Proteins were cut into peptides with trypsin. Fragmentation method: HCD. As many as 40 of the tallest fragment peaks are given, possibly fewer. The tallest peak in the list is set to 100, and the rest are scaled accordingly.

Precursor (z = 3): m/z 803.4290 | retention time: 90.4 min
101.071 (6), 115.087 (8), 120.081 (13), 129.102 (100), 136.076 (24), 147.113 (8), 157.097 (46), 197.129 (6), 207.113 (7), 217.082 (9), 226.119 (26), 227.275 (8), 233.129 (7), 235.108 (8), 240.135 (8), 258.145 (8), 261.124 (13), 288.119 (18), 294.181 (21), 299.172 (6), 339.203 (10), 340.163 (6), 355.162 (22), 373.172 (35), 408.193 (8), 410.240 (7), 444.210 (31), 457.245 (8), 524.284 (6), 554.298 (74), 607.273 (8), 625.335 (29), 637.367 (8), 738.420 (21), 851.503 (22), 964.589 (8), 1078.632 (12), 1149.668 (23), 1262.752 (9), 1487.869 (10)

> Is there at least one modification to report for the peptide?
Yes, carbamylation on the N-terminus.

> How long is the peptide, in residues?
A total of 21 residues.

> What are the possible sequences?
[+43.0058]-ITDAYAENPQIANLLLAPYFK (0.90)

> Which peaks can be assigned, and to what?
- imm Q, 101.07
- imm F, 120.08
- a1, 129.10
- imm Y, 136.08
- y1, 147.11
- b1, 157.10
- int(AY-CO), 207.11
- int(TD), 217.08
- int(PQ), 226.12
- int(PY-CO), 233.13
- int(AY), 235.11
- b2-H2O, 240.14
- b2, 258.15
- int(PY), 261.12
- int(TDA), 288.12
- y2, 294.18
- int(IAN), 299.17
- int(PQI), 339.20
- int(NPQ), 340.16
- b3-H2O, 355.16
- b3, 373.17
- int(PYF), 408.19
- int(PQIA), 410.24
- b4, 444.21
- y3, 457.25
- int(PQIAN), 524.28
- y4, 554.30
- b5, 607.27
- y5, 625.34
- int(PQIANL), 637.37
- y6, 738.42
- y7, 851.50
- y8, 964.59
- y9, 1078.63
- y10, 1149.67
- y11, 1262.75
- y13, 1487.87

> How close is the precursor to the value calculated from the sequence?
+9.5 ppm, based on a calculated m/z of 803.4214.

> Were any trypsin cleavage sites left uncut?
None.

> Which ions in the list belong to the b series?
b1, b2, b3, b4 and b5.